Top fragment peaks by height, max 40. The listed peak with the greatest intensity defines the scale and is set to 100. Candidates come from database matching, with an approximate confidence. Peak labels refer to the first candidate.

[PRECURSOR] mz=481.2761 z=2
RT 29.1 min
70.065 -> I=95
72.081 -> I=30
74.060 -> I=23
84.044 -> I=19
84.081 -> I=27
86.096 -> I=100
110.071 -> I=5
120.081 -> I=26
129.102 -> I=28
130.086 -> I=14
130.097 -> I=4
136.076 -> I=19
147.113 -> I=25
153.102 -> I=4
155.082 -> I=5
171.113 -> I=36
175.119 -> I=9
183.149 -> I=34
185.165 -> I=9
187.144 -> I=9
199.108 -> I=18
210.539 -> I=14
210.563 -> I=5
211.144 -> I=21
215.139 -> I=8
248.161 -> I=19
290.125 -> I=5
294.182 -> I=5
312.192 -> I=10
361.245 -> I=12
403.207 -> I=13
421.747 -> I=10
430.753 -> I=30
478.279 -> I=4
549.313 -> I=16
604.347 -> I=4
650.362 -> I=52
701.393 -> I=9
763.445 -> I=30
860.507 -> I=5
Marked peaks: 70.065 (imm(P)), 74.060 (imm(T)), 84.081 (imm(K-NH3)), 86.096 (imm(L/I)), 129.102 (y1-H2O+), 130.086 (y1-NH3+), 147.113 (y1+), 183.149 (a2+), 187.144 (TI-CO internal), 211.144 (b2+), 215.139 (TI internal), 248.161 (y2+), 361.245 (y3+)
Possible identities:
#1 LPMASTITK | 0.90
PTMs: none
Elemental formula: C42H76N10O13S
Theoretical neutral mass: 960.5314 Da
Precursor mass error: +6.5 ppm
Matched intensity: 51%
Backbone bonds with an ion: 4 of 8
Protein: Dynein regulatory complex protein 9 (IQCG, Q9H095)
Residues: 109-117
Order not shown by the fragments: L1-P2, M3-T6

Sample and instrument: The sample material stems from Homo sapiens. The sample: material: aortic valve leaflet; extract: 4 M guanidine hydrochloride extract (core matrisome), deglycosylated. Proteins were proteolysed with trypsin. Data were collected with HCD fragmentation on Q Exactive HF.